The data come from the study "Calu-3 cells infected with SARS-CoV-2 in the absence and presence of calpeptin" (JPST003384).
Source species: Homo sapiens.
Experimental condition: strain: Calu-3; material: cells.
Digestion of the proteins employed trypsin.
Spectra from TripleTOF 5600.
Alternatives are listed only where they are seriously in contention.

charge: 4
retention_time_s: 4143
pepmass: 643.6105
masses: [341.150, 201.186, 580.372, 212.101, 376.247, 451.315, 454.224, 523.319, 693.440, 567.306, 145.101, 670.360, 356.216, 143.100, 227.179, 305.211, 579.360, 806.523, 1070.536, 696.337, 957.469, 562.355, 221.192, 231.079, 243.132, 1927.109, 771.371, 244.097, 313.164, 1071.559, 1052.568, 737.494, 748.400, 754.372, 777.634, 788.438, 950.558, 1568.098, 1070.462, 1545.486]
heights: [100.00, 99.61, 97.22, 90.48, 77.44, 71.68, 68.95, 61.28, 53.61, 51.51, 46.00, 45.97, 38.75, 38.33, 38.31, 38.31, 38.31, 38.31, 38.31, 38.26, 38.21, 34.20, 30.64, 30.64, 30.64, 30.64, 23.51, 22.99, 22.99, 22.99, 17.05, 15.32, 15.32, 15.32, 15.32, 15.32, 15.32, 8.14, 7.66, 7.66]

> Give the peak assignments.
305.211  cleaved tag
356.216  internal ELI
376.247  b1
451.315  y1
454.224  internal LPNE
523.319  b2
562.355  y2-H2O
567.306  internal PNELI
580.372  y2
670.360  b3
693.440  y3
806.523  y4
957.469  b6
1070.536  b7

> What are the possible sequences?
[iTRAQ8plex]-AFM[Oxidation]TADLPNELIELLEK[iTRAQ8plex]
Estimated probability: 0.99

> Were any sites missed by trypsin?
There are none.

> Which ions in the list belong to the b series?
b1, b2, b3, b6 and b7.

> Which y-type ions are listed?
y1, y2, y3 and y4.